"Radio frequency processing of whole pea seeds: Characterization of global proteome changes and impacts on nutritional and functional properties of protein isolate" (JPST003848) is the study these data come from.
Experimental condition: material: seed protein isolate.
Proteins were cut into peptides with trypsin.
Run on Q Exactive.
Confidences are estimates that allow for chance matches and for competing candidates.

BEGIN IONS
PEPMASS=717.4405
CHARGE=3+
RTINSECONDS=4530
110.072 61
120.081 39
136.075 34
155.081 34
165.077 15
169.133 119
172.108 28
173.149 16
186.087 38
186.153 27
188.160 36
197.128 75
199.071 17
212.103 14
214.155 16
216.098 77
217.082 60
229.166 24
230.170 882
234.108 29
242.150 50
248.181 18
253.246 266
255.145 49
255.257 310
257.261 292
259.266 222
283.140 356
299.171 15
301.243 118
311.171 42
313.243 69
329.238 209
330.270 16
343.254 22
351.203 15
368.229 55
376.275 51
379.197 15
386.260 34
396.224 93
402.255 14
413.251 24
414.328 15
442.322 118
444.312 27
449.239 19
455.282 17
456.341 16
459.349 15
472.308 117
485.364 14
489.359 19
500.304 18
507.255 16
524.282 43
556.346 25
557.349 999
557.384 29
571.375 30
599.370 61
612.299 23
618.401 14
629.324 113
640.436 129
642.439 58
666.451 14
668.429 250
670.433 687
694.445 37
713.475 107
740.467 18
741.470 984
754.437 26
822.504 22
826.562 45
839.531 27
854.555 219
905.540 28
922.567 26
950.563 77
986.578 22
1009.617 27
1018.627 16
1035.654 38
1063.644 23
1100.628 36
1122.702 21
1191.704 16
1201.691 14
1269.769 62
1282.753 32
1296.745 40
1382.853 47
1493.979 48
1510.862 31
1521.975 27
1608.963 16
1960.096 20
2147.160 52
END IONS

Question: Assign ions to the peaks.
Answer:
y2: 234.108
y6: 629.324
y7: 986.578
y8: 1100.628
y10: 1296.745
b1: 329.238
b2: 442.322
b3: 557.349
b4: 670.433
b5: 741.470
b6: 854.555
b10: 1521.975
y2-H2O: 216.098
y2-NH3: 217.082
y6-NH3: 612.299
a1: 301.243
a2: 414.328
a4: 642.439
a5: 713.475
a6: 826.562
a10: 1493.979
internal PG: 155.081
internal PV-CO: 169.133
internal GQ: 186.087
internal PV: 197.128
internal QL-CO: 214.155
internal QL: 242.150
internal PGQ: 283.140
internal GQL: 299.171
internal PVN: 311.171
internal PGQL: 396.224
internal NK[TMT6plex]-CO: 444.312
internal NK[TMT6plex]: 472.308
internal PGQLQ: 524.282
internal VNK[TMT6plex]: 571.375
internal PVNK[TMT6plex]: 668.429
internal PVNK[TMT6plex]PG: 822.504
cleaved tag: 230.170

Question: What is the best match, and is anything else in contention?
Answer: [TMT6plex]-VLDLAIPVNK[TMT6plex]PGQLQS - high

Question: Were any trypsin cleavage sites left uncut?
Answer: No, none.

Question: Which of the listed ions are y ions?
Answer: y2, y6, y7, y8 and y10.

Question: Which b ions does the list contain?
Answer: b1, b2, b3, b4, b5, b6 and b10.

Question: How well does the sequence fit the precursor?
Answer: The theoretical value, m/z 717.4365, yields a relative error of +5.6 ppm.